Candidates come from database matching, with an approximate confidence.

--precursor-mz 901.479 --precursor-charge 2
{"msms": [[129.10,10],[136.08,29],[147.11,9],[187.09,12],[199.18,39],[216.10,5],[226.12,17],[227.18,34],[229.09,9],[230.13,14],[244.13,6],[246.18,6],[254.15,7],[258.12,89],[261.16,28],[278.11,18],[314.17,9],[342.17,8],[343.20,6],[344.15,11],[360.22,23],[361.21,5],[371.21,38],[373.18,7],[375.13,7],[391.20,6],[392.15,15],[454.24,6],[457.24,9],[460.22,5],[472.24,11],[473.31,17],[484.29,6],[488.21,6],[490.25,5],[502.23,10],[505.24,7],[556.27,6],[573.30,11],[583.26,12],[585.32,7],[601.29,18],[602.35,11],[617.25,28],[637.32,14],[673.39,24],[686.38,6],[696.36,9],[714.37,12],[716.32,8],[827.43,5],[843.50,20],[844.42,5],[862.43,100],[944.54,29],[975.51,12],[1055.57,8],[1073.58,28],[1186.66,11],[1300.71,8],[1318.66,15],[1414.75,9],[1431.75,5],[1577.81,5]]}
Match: AWLISQQIPQFEDVK, probability 99%
Mods: none
Bond coverage: 10 of 14
Observed mass: 1800.943 Da
Interpreted peaks:
129.10 → y1-H2O
147.11 → y1
230.13 → a2
246.18 → y2
258.12 → b2
343.20 → y3-H2O
344.15 → int(SQQ)
361.21 → y3
371.21 → b3
373.18 → int(PQF)
457.24 → int(ISQQ)
472.24 → y4-H2O
484.29 → b4
490.25 → y4
502.23 → int(PQFE)
617.25 → int(PQFED)
637.32 → y5
716.32 → int(PQFEDV)
844.42 → y7-H2O
862.43 → y7
975.51 → y8
1318.66 → y11
1431.75 → y12

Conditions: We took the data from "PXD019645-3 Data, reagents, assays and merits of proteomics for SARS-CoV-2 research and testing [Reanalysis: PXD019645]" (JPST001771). Experimental condition: material: cells. The digesting enzyme was trypsin. Spectra from Orbitrap Fusion Lumos.